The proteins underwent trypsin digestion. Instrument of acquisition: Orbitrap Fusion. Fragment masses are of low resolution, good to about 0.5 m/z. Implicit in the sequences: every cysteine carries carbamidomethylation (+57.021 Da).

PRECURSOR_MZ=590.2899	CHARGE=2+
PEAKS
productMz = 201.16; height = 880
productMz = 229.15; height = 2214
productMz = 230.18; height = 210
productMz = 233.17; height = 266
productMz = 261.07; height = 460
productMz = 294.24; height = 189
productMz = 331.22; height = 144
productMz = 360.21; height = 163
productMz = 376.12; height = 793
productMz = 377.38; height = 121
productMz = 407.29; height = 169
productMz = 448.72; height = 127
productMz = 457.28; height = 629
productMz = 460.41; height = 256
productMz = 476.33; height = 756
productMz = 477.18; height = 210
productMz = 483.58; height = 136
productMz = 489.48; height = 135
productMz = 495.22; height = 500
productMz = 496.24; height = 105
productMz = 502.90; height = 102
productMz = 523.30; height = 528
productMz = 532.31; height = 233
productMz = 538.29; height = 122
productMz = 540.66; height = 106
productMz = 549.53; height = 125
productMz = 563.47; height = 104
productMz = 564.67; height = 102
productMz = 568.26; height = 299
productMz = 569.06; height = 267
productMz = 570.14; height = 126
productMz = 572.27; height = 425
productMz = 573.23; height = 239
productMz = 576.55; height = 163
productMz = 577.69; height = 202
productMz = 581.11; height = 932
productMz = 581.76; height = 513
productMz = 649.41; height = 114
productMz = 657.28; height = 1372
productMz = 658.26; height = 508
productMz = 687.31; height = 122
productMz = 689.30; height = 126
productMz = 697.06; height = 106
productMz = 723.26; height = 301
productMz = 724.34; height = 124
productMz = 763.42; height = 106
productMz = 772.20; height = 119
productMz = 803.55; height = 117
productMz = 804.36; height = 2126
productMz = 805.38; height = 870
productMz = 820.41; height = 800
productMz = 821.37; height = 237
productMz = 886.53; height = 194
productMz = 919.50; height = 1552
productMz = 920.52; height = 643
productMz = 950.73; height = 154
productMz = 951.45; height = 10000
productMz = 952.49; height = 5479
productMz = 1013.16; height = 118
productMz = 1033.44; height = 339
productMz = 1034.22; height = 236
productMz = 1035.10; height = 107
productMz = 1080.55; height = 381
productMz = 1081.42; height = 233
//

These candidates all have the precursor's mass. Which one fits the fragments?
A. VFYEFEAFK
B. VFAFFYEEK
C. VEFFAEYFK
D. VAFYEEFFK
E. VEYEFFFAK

Candidate C, VEFFAEYFK.

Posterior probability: 99%
Fragment matches: 457.28 is y3; 657.28 is y5; 804.36 is y6; 951.45 is y7; 476.33 is y7^2; 1080.55 is y8; 229.15 is b2; 376.12 is b3; 523.30 is b4; 723.26 is b6; 1033.44 is b8; 568.26 is y4-H2O; 201.16 is a2; 495.22 is a4; 581.11 is precursor-H2O^2; 658.26 is y5 M+1; 724.34 is b6 M+1; 805.38 is y6 M+1; 952.49 is y7 M+1; 1081.42 is y8 M+1